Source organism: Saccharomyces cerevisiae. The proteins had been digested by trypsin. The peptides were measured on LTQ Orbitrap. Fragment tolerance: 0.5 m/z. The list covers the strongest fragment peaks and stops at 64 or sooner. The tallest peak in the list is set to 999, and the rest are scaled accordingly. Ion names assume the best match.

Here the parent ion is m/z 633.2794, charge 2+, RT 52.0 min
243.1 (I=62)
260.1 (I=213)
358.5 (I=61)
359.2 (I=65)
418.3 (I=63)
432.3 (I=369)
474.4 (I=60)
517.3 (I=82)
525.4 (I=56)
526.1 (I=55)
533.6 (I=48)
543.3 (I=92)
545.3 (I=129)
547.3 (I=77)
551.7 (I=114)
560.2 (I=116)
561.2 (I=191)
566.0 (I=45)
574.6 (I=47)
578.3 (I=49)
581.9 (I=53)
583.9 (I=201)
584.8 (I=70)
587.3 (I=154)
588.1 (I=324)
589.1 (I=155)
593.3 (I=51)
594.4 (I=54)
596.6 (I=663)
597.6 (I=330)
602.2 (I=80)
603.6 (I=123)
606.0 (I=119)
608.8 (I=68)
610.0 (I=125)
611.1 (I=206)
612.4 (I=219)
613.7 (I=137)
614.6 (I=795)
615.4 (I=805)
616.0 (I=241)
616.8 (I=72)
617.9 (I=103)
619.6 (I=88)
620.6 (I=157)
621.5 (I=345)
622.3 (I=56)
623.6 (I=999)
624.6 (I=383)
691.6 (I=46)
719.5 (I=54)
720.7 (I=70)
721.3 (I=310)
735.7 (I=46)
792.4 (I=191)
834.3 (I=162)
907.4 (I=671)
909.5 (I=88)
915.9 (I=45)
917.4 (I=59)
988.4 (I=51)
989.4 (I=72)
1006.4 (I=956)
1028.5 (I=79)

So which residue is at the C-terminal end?
K, lysine.

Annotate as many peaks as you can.
432.3: y4+
547.3: y5+
721.3: y7+
792.4: y8+
907.4: y9+
1006.4: y10+
583.9: y11++
260.1: b2+
359.2: b3+
545.3: b5+
834.3: b8+
988.4: y10-H2O+
989.4: y10-NH3+
243.1: b2-NH3+
517.3: a5+

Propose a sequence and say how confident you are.
VC[Carbamidomethyl]VDASSDPMGK, 99%

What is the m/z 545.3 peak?
The ion at m/z 545.3 is b5+, corresponding to the first 5 residues (VCVDA), charge 1+.

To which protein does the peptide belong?
Nucleolar pre-ribosomal-associated protein 1 (URB1, P34241), residues 995 to 1006.

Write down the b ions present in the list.
b2, b3, b5 and b8.

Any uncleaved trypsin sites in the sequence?
It has none.